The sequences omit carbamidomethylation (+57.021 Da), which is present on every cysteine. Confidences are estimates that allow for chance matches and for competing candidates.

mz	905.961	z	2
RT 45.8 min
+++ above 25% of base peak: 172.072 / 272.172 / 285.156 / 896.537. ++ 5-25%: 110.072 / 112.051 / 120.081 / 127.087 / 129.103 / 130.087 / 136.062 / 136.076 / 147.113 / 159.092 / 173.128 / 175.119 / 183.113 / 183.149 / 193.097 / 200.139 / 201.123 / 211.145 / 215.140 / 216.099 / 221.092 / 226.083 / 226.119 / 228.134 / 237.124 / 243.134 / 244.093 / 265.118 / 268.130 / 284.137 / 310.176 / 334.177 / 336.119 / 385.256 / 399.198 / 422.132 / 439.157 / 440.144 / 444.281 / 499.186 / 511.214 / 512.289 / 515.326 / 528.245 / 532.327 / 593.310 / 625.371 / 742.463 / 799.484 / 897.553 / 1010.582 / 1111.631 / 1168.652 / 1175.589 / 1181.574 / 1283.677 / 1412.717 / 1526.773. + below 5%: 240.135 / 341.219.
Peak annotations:
mz,ion
120.081,immonium F
172.072,b2
175.119,y1
183.149,internal PI-CO
200.139,internal LN-CO
211.145,internal PI
216.099,internal TN
226.083,internal NE-H2O
228.134,internal LN
244.093,internal NE
268.130,b3-NH3
272.172,y2
285.156,b3
385.256,y3
399.198,b4
511.214,b5-NH3
512.289,internal PGPIF
528.245,b5
532.327,y4
625.371,internal PGPIFI
742.463,y6
799.484,y7
896.537,y8
1010.582,y9
1111.631,y10
1168.652,y11
1283.677,y12
1412.717,y13
1526.773,y14
Candidates, best first:
- NGLNEDGTNPGPIFIPR | 99%
PTMs: none; Matched intensity: 61%; Protein: Oxaloacetate tautomerase FMP41, mitochondrial (FMP41, P53889); Measured neutral mass: 1809.907 Da; Residues whose order the peaks leave open: N1-G2, P12-I13

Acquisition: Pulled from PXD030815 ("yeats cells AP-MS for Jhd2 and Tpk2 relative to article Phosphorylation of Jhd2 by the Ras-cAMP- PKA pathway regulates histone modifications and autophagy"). The sample was obtained from Saccharomyces cerevisiae. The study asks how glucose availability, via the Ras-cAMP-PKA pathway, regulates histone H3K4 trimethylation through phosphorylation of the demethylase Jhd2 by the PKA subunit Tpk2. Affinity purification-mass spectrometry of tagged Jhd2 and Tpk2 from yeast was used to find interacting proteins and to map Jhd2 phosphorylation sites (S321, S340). Sample conditions: material: affinity-purified protein complexes from cell lysate; medium: YPD rich medium; time: grown to OD600 1.0; extract: anti-FLAG or IgG bead affinity purification, on-bead trypsin digest. Digestion: trypsin. The peptide ions were fragmented by HCD; the mass spectrometer was Q Exactive HF.